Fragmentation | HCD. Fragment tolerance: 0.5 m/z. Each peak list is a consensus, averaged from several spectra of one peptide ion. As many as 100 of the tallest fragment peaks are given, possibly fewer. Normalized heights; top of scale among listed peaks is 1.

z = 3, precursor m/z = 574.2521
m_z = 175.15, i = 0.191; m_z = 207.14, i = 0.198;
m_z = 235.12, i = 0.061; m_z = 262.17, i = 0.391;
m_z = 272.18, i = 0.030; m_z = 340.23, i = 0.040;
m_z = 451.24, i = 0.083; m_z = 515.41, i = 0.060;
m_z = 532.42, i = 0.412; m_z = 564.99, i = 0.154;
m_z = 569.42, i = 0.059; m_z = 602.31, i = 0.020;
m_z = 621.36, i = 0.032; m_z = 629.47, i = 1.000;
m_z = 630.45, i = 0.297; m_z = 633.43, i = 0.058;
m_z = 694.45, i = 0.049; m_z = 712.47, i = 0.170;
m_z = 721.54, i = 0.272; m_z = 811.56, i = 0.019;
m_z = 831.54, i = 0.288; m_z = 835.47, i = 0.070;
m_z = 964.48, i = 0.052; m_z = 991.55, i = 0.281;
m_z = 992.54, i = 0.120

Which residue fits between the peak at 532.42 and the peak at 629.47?
Observed 97.05, residue mass 97.05, matched to proline (P).

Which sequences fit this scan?
TC(cam)ESDHC(cam)TTPPFLR
Match confidence: 99%
Alternative assignments: none

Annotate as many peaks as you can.
* 175.15 = y1
* 532.42 = y4
* 629.47 = y5
* 831.54 = y7
* 991.55 = y8
* 564.99 = y9^2
* 262.17 = b2
* 515.41 = y4-NH3
* 712.47 = y6-H2O
* 721.54 = y12-H2O^2
* 630.45 = y5 iso1
* 992.54 = y8 iso1